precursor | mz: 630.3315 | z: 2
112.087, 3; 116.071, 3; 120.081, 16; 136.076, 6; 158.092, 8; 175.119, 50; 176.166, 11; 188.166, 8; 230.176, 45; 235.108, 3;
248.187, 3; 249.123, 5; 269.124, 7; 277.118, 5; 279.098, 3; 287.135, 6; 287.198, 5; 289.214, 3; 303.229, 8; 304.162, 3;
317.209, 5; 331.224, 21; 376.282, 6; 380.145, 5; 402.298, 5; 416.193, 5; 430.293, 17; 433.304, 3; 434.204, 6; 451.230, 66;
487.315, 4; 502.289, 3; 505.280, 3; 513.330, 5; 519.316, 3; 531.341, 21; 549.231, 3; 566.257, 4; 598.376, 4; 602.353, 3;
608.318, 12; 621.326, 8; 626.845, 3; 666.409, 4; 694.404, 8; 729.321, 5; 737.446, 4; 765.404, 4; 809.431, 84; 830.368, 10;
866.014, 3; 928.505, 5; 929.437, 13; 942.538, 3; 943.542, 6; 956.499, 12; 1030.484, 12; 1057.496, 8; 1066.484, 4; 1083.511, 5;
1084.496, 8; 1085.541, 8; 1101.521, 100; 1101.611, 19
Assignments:
  112.087 immonium R-NH3
  120.081 immonium F
  136.076 immonium Y
  158.092 y1-NH3
  175.119 y1
  249.123 internal-FE-CO
  277.118 internal-FE
  279.098 internal-YD
  287.135 y2-NH3
  304.162 y2
  331.224 b1
  380.145 internal-TYD
  402.298 a2
  430.293 b2
  434.204 y3-NH3
  451.230 y3
  513.330 b3-H2O
  531.341 b3
  549.231 y4-NH3
  566.257 y4
  621.326 p-H2O++
  666.409 a4
  694.404 b4
  729.321 y5
  809.431 b5
  830.368 y6
  928.505 a6
  929.437 y7
  956.499 b6
  1085.541 b7
Top candidate: (tmt)-TVTYDFER 99%
Monoisotopic mass: 1258.6397 Da | Precursor mass error: +7.0 ppm | Matched intensity: 56% | Cleavages seen: 7 of 7 | Source protein: Isocitrate dehydrogenase [NADP] (icd, P08200) | Organism: Escherichia coli | Measured neutral mass: 1258.648 Da

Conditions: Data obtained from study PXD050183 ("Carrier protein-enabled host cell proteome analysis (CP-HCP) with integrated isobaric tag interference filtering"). The sample comes from Escherichia coli. Sample conditions: strain: DH5-alpha; material: cell lysate digest; medium: LB broth. Proteins were cut into peptides with trypsin. Instrument: Orbitrap Fusion (fragmentation by HCD).